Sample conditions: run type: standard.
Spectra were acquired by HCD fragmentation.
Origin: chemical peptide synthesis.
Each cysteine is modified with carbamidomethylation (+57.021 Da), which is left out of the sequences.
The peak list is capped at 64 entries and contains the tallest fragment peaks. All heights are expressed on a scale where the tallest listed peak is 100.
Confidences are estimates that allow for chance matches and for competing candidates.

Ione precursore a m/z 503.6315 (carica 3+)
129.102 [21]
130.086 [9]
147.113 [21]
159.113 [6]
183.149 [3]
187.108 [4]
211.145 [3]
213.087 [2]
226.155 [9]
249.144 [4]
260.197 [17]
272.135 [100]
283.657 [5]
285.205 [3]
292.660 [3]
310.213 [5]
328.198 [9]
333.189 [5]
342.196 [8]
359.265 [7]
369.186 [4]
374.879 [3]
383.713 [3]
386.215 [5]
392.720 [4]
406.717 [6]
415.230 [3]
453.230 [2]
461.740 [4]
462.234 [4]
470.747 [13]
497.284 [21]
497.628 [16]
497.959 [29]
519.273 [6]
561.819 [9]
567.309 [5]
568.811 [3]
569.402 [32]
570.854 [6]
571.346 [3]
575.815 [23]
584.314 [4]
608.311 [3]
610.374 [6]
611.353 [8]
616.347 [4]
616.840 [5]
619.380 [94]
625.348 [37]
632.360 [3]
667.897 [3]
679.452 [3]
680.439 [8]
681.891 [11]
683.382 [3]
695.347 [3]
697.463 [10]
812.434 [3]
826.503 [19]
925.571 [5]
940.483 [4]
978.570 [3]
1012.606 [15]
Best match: RDPKSVEQPIVLK
Probability correct: 99%
Next best: none
Calculated monoisotopic mass: 1507.8722 Da
Precursor error: +0.3 ppm
Stretches of unproven order: R1-D2
What each peak is: {"147.113": "y1", "260.197": "y2", "359.265": "y3", "569.402": "y5", "285.205": "y5^2", "697.463": "y6", "826.503": "y7", "925.571": "y8", "1012.606": "y9", "570.854": "y10^2", "619.380": "y11^2", "272.135": "b2", "369.186": "b3", "497.284": "b4", "249.144": "b4^2", "584.314": "b5", "292.660": "b5^2", "683.382": "b6", "342.196": "b6^2", "812.434": "b7", "406.717": "b7^2", "940.483": "b8", "470.747": "b8^2", "519.273": "b9^2", "575.815": "b10^2", "625.348": "b11^2", "681.891": "b12^2", "129.102": "y1-H2O", "130.086": "y1-NH3", "680.439": "y6-NH3", "610.374": "y11-H2O^2", "283.657": "b5-H2O^2", "333.189": "b6-H2O^2", "461.740": "b8-H2O^2", "462.234": "b8-NH3^2", "616.347": "b11-H2O^2", "616.840": "b11-NH3^2", "497.628": "parent-H2O^3", "497.959": "parent-NH3^3", "159.113": "internal-SV-CO", "183.149": "internal-PI-CO", "187.108": "internal-SV", "211.145": "internal-PI", "213.087": "internal-DP", "226.155": "internal-PK", "310.213": "internal-PIV"}